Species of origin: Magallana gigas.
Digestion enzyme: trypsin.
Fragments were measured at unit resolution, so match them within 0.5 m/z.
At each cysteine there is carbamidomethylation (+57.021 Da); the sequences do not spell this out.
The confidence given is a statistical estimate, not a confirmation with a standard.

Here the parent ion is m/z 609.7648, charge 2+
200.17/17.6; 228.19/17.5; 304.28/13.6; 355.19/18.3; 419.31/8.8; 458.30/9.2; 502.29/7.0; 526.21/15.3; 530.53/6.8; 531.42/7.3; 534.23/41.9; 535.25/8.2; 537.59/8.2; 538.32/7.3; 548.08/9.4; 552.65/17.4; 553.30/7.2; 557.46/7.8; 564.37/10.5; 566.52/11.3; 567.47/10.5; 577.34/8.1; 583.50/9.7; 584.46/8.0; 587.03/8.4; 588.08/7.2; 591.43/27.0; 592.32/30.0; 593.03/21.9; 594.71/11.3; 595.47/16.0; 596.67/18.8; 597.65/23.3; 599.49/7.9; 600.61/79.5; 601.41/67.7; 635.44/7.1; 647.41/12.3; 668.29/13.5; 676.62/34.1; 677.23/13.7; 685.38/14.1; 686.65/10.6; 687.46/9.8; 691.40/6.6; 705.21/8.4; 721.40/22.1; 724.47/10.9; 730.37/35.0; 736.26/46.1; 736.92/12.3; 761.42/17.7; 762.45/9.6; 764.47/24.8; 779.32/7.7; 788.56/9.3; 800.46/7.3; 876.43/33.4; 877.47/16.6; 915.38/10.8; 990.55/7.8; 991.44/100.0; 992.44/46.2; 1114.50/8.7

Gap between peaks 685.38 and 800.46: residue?
The peaks are 115.08 apart, matching aspartate (D) with residue mass 115.03.

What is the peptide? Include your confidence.
NLDDNIDDER [confident, 99%]

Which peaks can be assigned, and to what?
200.17 a2; 228.19 b2; 304.28 y2; 419.31 y3; 458.30 b4; 534.23 y4; 535.25 y4 13C; 600.61 precursor-H2O++; 647.41 y5; 668.29 b6-NH3; 685.38 b6; 761.42 y6; 762.45 y6 13C; 800.46 b7; 876.43 y7; 877.47 y7 13C; 915.38 b8; 991.44 y8; 992.44 y8 13C

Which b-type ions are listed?
b2, b4, b6, b7 and b8.

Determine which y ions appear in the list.
y2, y3, y4, y5, y6, y7 and y8.